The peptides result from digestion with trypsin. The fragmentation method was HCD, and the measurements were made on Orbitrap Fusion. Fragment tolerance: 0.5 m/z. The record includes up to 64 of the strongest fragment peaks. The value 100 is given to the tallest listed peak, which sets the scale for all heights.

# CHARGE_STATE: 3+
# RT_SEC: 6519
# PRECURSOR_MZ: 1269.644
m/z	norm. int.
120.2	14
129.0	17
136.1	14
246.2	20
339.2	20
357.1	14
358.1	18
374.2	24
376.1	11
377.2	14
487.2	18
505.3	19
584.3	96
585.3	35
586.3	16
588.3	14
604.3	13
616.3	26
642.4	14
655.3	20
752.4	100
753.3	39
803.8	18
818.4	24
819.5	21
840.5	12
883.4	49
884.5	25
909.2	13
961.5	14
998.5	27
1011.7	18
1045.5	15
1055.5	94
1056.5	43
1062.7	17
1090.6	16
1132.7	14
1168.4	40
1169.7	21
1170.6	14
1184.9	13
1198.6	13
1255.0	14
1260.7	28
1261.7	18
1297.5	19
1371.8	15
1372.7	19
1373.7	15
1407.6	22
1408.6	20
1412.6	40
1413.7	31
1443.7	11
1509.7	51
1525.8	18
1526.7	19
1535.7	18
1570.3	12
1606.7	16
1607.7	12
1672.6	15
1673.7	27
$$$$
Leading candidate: GAFTGAVSNREGLFQAAEGGTLFLDEIGDMPAPLQVK
Match probability: 99%
Modified residues: none
Chemical formula: C169H264N44O54S
Calculated monoisotopic mass: 3805.8985 Da
Intensity explained: 67%
Measured neutral mass: 3805.910 Da
Residues the ladder does not order: G1-A2, F3-A6, S8-E11, G12-L13, A17-T21, L22-F23, V36-K37
Matched peaks: b2 at 129.0 | y2 at 246.2 | y3-NH3 at 357.1 | y3 at 374.2 | b4 or y7++ at 377.2 | y4 at 487.2 | b6 at 505.3 | y5 at 584.3 | y5 isotope at 585.3 | b7 at 604.3 | y6 at 655.3 | y7 at 752.4 | y7 isotope at 753.3 | b16++ at 803.8 | y8 at 883.4 | y8 isotope at 884.5 | y9 at 998.5 | b21++ at 1011.7 | y10 at 1055.5 | y10 isotope at 1056.5 | b11 at 1090.6 | b23-H2O++ at 1132.7 | y11 at 1168.4 | b13 at 1260.7 | b13 isotope at 1261.7 | y12 at 1297.5 | b14 at 1407.6 | b14 isotope at 1408.6 | y13 at 1412.6 | y13 isotope at 1413.7 | y14 at 1525.8 | y14 isotope at 1526.7 | b15 at 1535.7 | b16 at 1606.7 | b16 isotope at 1607.7